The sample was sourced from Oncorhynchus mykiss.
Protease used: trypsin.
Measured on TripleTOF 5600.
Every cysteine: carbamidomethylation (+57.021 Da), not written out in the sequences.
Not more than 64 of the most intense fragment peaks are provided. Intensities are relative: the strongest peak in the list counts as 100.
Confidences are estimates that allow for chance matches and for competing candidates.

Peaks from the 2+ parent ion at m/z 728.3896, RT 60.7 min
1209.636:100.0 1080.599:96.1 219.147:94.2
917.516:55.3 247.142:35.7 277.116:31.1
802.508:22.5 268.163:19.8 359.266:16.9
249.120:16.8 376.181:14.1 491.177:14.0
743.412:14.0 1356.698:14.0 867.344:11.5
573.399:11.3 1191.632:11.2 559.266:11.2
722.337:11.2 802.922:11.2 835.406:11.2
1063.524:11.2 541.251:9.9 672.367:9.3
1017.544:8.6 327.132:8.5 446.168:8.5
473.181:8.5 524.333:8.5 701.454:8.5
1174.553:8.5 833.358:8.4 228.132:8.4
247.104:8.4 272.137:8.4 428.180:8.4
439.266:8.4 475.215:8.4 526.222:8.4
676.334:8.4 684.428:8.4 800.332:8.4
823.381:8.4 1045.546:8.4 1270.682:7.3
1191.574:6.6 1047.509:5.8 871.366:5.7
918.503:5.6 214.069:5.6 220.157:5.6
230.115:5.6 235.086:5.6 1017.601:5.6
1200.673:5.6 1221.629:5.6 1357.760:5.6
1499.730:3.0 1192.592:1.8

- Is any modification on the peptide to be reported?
  No.

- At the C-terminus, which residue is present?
  K = lysine.

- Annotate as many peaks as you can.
  359.266 → y3
573.399 → y5
701.454 → y6
802.508 → y7
917.516 → y8
1080.599 → y9
1209.636 → y10
1356.698 → y11
247.142 → b2
376.181 → b3
684.428 → y6-NH3
1191.632 → y10-H2O
1192.592 → b10-H2O
219.147 → a2
230.115 → int. TQ
277.116 → int. FE

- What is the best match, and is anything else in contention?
  VFEYDTQTLLVK [0.99]

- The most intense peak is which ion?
  That's y10 at m/z 1209.636, in other words the last 10 residues (EYDTQTLLVK), charge 1+.

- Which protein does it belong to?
  Acid sphingomyelinase-like phosphodiesterase (smpdl3b, A0A8C7PRG4), residues 330 to 341 (shared; other genes: 1).

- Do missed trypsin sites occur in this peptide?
  There are none.

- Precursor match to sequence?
  Referenced to the computed m/z of 728.3901, the error is -0.7 ppm.